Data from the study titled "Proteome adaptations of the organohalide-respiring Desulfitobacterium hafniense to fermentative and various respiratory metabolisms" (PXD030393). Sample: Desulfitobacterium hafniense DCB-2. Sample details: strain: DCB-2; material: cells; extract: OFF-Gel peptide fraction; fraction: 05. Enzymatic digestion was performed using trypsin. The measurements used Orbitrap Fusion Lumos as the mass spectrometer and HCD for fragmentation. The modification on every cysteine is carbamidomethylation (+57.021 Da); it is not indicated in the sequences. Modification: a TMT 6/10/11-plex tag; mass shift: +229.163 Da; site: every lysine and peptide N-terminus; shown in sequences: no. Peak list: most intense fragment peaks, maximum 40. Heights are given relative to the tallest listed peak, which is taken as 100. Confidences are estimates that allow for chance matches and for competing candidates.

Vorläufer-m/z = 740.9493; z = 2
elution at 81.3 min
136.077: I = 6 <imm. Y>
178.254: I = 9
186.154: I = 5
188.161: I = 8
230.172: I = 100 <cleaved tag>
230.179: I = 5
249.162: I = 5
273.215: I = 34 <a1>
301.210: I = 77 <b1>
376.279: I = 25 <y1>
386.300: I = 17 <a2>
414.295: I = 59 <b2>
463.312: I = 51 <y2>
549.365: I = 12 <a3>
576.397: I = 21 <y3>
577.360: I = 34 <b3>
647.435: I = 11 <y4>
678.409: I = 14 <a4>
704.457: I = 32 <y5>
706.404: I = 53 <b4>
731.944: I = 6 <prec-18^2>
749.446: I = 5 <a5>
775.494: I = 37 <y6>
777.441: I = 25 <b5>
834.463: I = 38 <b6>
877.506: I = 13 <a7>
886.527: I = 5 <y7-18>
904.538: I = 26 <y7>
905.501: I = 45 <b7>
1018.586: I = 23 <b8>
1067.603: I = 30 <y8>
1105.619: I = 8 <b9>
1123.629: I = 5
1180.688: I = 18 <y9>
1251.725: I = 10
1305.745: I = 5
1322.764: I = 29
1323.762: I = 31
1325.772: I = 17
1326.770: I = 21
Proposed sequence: ALYEAGAISK, probability 0.99
Mods: only the fixed ones; Calculated monoisotopic mass: 1479.8703 Da; Matched intensity: 85%; Backbone bonds with an ion: 9 of 9; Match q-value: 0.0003; From protein: Efflux transporter, RND family, MFP subunit (Dhaf_4521, B8FWM4); Position in protein: 138-147